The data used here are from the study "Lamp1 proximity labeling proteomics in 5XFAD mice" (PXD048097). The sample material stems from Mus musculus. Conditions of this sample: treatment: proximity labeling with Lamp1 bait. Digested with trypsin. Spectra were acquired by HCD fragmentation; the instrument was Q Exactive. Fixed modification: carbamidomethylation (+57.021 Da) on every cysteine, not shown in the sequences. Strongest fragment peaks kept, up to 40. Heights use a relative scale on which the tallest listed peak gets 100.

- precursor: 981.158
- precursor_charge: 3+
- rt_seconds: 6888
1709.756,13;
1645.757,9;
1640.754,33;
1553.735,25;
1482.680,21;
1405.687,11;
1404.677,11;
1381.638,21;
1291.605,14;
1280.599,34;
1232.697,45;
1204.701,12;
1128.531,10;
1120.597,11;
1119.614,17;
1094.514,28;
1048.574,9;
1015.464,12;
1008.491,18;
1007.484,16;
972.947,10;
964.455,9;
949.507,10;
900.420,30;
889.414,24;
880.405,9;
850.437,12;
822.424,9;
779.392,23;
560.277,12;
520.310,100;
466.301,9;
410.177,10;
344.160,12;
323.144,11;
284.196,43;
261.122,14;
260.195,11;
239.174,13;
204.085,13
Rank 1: ALVVTIQEAHGLPVM[+15.9949]DDQTQGSDPYIK (very likely, 90%)
Modifications: oxidation on M15
Monoisotopic mass: 2940.4539 Da
Backbone bonds with an ion: 7 of 26
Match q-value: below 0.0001
Taxon: Mus musculus
Measured neutral mass: 2940.452 Da
Order not fixed by the main ion series: A1-V3, V4-G11, P13-Q18, T19-Q20, G21-D23, P24-Y25, I26-K27
What each peak is:
260.195 y2
284.196 b3
344.160 PVM[+15.9949] internal
466.301 b5-H2O
520.310 y4
779.392 y7
1008.491 y9
1119.614 b11
1204.701 a12
1232.697 b12
1645.757 y15-CH4SO
1709.756 y15
Probable second peptide in the scan: NAHSATTWSGQYVGGAEAR (2+, m/z 981.96): b3 323.144, b4 410.177, y6 560.277, y10 1007.484, y11 1094.514, y12 1280.599, y13 1381.638, y14 1482.680, y15 1553.735, y16 1640.754